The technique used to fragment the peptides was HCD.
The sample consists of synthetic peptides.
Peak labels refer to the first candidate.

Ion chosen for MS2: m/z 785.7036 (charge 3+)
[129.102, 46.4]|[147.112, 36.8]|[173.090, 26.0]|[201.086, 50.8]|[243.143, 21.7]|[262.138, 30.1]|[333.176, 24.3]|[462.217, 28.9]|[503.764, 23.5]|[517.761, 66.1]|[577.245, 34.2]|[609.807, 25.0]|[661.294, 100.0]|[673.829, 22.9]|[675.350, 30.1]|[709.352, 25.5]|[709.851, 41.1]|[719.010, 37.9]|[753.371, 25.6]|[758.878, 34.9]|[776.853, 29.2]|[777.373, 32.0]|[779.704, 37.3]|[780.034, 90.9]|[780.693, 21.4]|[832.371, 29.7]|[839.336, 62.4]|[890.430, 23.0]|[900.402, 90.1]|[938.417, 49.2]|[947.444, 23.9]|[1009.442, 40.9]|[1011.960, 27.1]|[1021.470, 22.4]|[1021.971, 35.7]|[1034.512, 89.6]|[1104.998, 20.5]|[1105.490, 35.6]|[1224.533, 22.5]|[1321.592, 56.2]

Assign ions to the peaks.
661.29 y(12)++, 780.03 parent-NH3+++, 900.40 y(16)++, 1034.51 b(9)+, 517.76 b(9)++, 839.34 y(7)+, 1321.59 y(12)+, 201.09 b(2)+, 938.42 y(8)+, 129.10 y(1)-H2O+, 709.85 b(13)++ iso1, 1009.44 y(9)+, 719.01 y(19)+++, 779.70 parent-H2O+++, 147.11 y(1)+, 1021.97 y(18)++ iso1, 758.88 b(14)++, 577.25 y(5)+, 262.14 y(2)+, 675.35 b(6)-H2O+, 462.22 y(4)+, 1011.96 b(18)++, 173.09 a(2)+, 709.35 b(13)++, 609.81 b(11)++, 333.18 y(3)+, 947.44 b(17)++, 673.83 b(12)++, 1224.53 y(11)+, 1021.47 y(18)++, 243.14 internal NK, 1105.00 b(20)++

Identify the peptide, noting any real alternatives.
AELNKHFGHPSQAVFDDEADK (99%)